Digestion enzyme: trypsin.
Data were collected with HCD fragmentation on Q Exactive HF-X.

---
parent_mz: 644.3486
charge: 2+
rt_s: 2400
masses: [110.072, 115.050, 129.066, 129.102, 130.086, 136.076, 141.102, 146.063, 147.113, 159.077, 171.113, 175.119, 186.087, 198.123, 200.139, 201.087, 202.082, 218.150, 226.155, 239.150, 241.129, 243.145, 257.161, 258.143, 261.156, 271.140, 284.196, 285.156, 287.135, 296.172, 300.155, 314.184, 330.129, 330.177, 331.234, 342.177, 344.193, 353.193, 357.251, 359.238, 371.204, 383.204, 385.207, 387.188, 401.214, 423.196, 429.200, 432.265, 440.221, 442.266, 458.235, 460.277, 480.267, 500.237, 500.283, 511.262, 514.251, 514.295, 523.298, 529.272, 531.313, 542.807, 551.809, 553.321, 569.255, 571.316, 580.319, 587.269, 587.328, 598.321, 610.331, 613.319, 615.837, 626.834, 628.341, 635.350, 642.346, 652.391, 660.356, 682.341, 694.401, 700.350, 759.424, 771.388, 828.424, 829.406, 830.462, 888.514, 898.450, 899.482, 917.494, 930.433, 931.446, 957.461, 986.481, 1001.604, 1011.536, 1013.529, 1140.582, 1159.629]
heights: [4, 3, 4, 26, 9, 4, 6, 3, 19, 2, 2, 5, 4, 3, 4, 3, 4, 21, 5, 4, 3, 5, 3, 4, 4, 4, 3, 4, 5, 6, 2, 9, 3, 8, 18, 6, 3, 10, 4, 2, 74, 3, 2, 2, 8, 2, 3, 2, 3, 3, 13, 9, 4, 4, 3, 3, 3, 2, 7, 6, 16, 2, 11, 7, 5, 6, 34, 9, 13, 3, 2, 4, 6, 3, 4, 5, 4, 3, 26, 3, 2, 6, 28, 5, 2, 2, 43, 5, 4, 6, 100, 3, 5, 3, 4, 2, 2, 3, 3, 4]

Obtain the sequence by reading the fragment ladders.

Precursor record: m/z 644.3486 | charge 2+ | neutral mass 1286.683 Da.

y ions, from the C-terminus, starting at water plus a proton (19.018):
y1 147.113: +128.095 = K
y2 218.150: +71.037 = A
y3 331.234: +113.084 = L/I
y4 460.277: +129.043 = E
y5 531.313: +71.036 = A
y6 660.356: +129.043 = E
y7 759.424: +99.068 = V
y8 830.462: +71.038 = A
y9 917.494: +87.032 = S
y ion 1159.629: +242.135 = a gap consistent with E + L/I, or K + N
Taking the last y ion from MH+ leaves 128.06 = a gap consistent with Q, or A + G

b-ion series, N-terminus onward, starting at 1.007 (a proton):
b ion 129.066: +128.059 = a gap consistent with Q, or A + G
b ion 371.204: +242.138 = a gap consistent with E + L/I, or K + N
b ion 458.235: +87.031 = S
b ion 529.272: +71.037 = A
b ion 628.341: +99.069 = V
b ion 828.424: +200.083 = a gap consistent with A + E
b ion 957.461: +129.037 = E
The last b ion falls 312.22 short of MH+ minus water, which corresponds to tentatively R + R

Reading, N- to C-terminus: (128.059 Da)(242.138 Da)SAVEAELAK (unresolved stretches are given as masses). L = Leu or Ile.

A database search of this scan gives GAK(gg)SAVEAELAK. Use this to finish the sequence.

128.059 Da is GA, whose residues add up to 128.059.
242.138 Da is K(gg), whose residues add up to 242.138.
Its calculated mass is 1286.683 Da, and the precursor gives 1286.683.

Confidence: near certain, 99%
Ion assignments: y9+ (917.494); b3+ (371.204); y8+ (830.462); y10++ (580.319); y7+ (759.424); y6+ (660.356); y1-H2O+ (129.102); y2+ (218.150); y1+ (147.113); y3+ (331.234); y5+ (531.313); b4+ (458.235); b3-H2O+ (353.193); y1-NH3+ (130.086); y4+ (460.277); internal AK(gg) (314.184); internal AK(gg)S (401.214); internal K(gg)S (330.177); y10-H2O++ (571.316); b5+ (529.272); y9-H2O+ (899.482); y11++ (615.837); b2+ (129.066); y2-H2O+ (200.139); b6+ (628.341); y6-H2O+ (642.346); internal SAV (258.143); y10+ (1159.629); internal K(gg)SAV (500.283); internal EAE (330.129); b9+ (957.461); b4-H2O+ (440.221); b5-H2O+ (511.262); internal EA (201.087); internal VEAE (429.200); y4-H2O+ (442.266); internal AK(gg)S-H2O (383.204); b8+ (828.424); internal SAVE (387.188); internal SA (159.077); b6-H2O+ (610.331); internal AELA (385.207); internal AVE (300.155); internal AV (171.113)